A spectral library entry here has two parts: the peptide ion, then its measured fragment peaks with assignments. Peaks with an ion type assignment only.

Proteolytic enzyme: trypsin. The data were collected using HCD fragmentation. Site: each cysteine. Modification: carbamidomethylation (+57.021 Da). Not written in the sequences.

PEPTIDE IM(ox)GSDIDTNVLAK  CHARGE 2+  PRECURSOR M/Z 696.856
-----
147.112:33 <y1>
197.129:47 <b2-CH4SO>
205.064:38 <internal M(ox)G>
218.149:36 <y2>
261.126:68 <b2>
318.148:9 <b3>
331.234:33 <y3>
407.123:13 <internal M(ox)GSD>
430.193:9 <internal DTNV>
430.301:9 <y4>
456.210:9 <b5-CH4SO>
544.346:9 <y5>
645.392:40 <y6>
664.856:12 <prec-CH4SO^2+>
760.413:54 <y7>
873.512:33 <y8>
988.530:30 <y9>
1075.563:27 <y10>
1132.589:100 <y11>
-----
Probability: 99%

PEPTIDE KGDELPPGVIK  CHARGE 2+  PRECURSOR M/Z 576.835
-----
147.112:49 <y1>
260.197:29 <y2>
301.150:16 <b3>
351.201:21 <internal PPGV>
464.286:23 <internal PPGVI>
513.340:17 <y5>
515.283:13 <a5>
543.278:20 <b5>
610.390:100 <y6>
723.478:7 <y7>
794.402:36 <b8>
865.476:11 <a9>
893.472:58 <b9>
1006.557:18 <b10>
1024.564:31 <y10>
-----
Probability: 99%

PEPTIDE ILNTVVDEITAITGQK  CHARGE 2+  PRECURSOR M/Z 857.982
-----
198.087:12 <internal NT-H2O>
199.181:28 <a2>
216.098:21 <internal NT>
227.175:26 <b2>
315.167:15 <y3-NH3>
332.194:17 <y3>
341.219:15 <b3>
424.256:25 <b4-H2O>
428.252:12 <internal LNTV>
433.241:40 <y4>
442.264:16 <b4>
523.326:20 <b5-H2O>
546.326:19 <y5>
617.361:19 <y6>
718.412:36 <y7>
831.499:15 <y8>
960.539:16 <y9>
1075.563:48 <y10>
1174.631:100 <y11>
1273.703:21 <y12>
1374.739:13 <y13>
1488.787:11 <y14>
-----
Probability: 99%